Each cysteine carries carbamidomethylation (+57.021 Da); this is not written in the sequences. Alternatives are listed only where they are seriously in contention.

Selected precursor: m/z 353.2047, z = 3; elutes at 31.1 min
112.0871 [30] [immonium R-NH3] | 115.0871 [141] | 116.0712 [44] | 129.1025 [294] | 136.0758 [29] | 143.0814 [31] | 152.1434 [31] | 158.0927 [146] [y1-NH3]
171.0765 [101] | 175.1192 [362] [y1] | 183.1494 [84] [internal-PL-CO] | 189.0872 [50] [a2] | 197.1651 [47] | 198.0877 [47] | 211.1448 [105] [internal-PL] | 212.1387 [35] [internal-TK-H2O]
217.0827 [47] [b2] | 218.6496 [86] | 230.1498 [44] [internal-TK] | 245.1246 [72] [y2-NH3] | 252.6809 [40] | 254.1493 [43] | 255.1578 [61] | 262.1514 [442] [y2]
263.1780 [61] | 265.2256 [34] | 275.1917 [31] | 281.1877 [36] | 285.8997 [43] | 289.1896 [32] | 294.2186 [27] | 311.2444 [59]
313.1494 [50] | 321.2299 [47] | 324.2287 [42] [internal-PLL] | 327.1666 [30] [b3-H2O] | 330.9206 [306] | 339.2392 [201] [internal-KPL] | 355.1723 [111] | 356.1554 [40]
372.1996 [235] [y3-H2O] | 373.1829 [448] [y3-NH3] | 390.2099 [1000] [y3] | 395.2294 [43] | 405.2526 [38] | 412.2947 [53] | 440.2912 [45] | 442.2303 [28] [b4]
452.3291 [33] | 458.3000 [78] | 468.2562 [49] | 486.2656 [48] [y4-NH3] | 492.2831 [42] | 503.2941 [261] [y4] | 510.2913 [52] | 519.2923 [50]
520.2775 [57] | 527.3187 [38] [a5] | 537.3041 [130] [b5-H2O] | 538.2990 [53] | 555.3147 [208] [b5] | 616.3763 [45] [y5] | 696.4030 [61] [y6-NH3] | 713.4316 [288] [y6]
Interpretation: N[+0.9840]TKPLLQSR, probability 99%
Elemental formula: C45H80N14O15
Theoretical neutral mass: 1056.5928 Da
Bonds covered: 7 of 8
Precursor neutral mass: 1056.592 Da
Order not fixed by the main ion series: N1-T2

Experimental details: organism=Homo sapiens. The proteins had been digested by trypsin. Fragmentation mode: HCD.